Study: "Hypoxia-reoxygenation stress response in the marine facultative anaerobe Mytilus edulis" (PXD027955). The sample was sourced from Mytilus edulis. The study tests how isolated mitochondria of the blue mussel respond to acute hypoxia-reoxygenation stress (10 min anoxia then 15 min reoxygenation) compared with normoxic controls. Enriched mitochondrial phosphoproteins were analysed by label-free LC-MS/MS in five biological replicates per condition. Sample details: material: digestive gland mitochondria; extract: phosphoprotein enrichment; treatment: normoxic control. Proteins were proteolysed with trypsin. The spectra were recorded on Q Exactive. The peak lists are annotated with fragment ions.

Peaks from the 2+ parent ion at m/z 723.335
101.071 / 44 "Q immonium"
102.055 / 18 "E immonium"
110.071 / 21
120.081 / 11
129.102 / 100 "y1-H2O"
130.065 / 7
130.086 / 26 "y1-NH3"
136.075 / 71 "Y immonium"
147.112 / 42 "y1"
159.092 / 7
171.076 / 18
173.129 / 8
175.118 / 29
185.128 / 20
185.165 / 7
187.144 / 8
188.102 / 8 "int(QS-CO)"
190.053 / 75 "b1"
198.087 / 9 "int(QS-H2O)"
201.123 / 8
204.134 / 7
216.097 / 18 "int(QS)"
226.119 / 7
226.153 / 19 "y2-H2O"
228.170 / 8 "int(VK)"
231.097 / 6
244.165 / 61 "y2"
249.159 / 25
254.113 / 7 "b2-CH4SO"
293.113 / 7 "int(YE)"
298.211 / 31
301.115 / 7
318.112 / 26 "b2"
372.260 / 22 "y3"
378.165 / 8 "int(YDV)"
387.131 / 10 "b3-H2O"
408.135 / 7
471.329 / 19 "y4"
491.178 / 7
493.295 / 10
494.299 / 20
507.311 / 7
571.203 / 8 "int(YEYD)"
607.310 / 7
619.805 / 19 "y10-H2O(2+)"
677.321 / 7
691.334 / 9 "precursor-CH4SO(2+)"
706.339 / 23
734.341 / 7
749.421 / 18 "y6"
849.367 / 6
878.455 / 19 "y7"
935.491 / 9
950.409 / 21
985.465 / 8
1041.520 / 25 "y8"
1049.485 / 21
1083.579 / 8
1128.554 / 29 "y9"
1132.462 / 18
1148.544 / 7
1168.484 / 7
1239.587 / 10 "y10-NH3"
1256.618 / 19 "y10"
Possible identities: {"(+42.01)-M(+15.99)QSYEYDVKPK": "99%"}
Calculated mass: 1444.6544 Da
Share of listed intensity explained: 64%
Cleavages seen: 9 of 10
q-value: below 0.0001
Protein: MGAM (MEDL_63474, A0A8S3V2B5)
Position in protein: 1-11
Taxon: Mytilus edulis
Neutral mass: 1444.655 Da